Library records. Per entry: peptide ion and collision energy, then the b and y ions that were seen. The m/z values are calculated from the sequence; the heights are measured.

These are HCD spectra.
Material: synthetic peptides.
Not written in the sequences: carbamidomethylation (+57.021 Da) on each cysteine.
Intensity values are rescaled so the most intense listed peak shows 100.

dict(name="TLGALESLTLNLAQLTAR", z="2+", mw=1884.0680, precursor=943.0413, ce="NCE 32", peakList=[
    (175.119,38,"y1"),
    (215.139,62,"b2"),
    (246.156,24,"y2"),
    (272.160,100,"b3"),
    (343.198,83,"b4"),
    (347.204,40,"y3"),
    (456.282,23,"b5"),
    (460.288,32,"y4"),
    (585.324,8,"b6"),
    (588.346,28,"y5"),
    (659.383,46,"y6"),
    (672.356,7,"b7"),
    (772.468,23,"y7"),
    (785.440,2,"b8"),
    (886.510,58,"y8"),
    (999.595,36,"y9"),
    (1100.642,67,"y10"),
    (1213.726,22,"y11"),
    (1300.758,39,"y12"),
    (1429.801,22,"y13"),
    (1542.885,6,"y14"),
    (1670.944,2,"y16")
])

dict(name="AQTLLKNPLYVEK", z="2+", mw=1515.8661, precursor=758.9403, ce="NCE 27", peakList=[
    (147.113,29,"y1"),
    (200.103,50,"b2"),
    (276.155,47,"y2"),
    (301.151,42,"b3"),
    (375.224,49,"y3"),
    (414.235,38,"b4"),
    (433.758,4,"b8^2"),
    (490.300,10,"b9^2"),
    (527.319,28,"b5"),
    (538.287,30,"y4"),
    (552.327,4,"y9^2"),
    (571.832,20,"b10^2"),
    (608.869,15,"y10^2"),
    (621.366,4,"b11^2"),
    (655.414,9,"b6"),
    (659.392,69,"y11^2"),
    (723.422,16,"y12^2"),
    (748.424,60,"y6"),
    (769.457,40,"b7"),
    (862.467,90,"y7"),
    (979.594,20,"b9"),
    (990.562,100,"y8"),
    (1103.646,64,"y9"),
    (1142.657,34,"b10"),
    (1216.730,32,"y10"),
    (1241.725,27,"b11"),
    (1317.778,40,"y11"),
    (1370.768,11,"b12")
])

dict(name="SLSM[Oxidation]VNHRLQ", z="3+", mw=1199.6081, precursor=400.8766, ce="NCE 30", peakList=[
    (147.076,33,"y1"),
    (201.123,25,"b2"),
    (260.160,10,"y2"),
    (277.164,5,"y4^2"),
    (334.185,15,"y5^2"),
    (383.720,26,"y6^2"),
    (416.262,26,"y3"),
    (457.237,19,"y7^2"),
    (500.753,100,"y8^2"),
    (553.320,42,"y4"),
    (557.295,9,"y9^2"),
    (667.363,60,"y5"),
    (766.432,59,"y6")
])

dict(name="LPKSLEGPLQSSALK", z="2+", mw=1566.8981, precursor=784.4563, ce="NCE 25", peakList=[
    (211.144,17,"b2"),
    (339.239,33,"b3"),
    (668.398,50,"b6"),
    (679.388,100,"y13^2"),
    (727.914,100,"y14^2"),
    (843.493,17,"y8"),
    (900.515,67,"y9"),
    (1029.557,50,"y10"),
    (1142.642,17,"y11"),
    (1229.674,50,"y12"),
    (1357.769,17,"y13")
])

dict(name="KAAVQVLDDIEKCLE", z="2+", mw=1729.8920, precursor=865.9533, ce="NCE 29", peakList=[
    (148.060,9,"y1"),
    (200.139,14,"b2"),
    (261.145,14,"y2"),
    (271.176,20,"b3"),
    (370.245,48,"b4"),
    (421.175,53,"y3"),
    (470.759,2,"b9^2"),
    (498.303,26,"b5"),
    (549.270,56,"y4"),
    (597.372,47,"b6"),
    (655.869,7,"b12^2"),
    (678.313,22,"y5"),
    (710.456,31,"b7"),
    (735.885,100,"b13^2"),
    (766.387,1,"y13^2"),
    (791.397,16,"y6"),
    (792.427,79,"b14^2"),
    (825.483,28,"b8"),
    (906.424,18,"y7"),
    (940.510,37,"b9"),
    (1021.451,18,"y8"),
    (1053.594,36,"b10"),
    (1134.535,28,"y9"),
    (1182.636,58,"b11"),
    (1233.603,15,"y10"),
    (1310.731,22,"b12"),
    (1361.662,9,"y11"),
    (1460.730,1,"y12")
])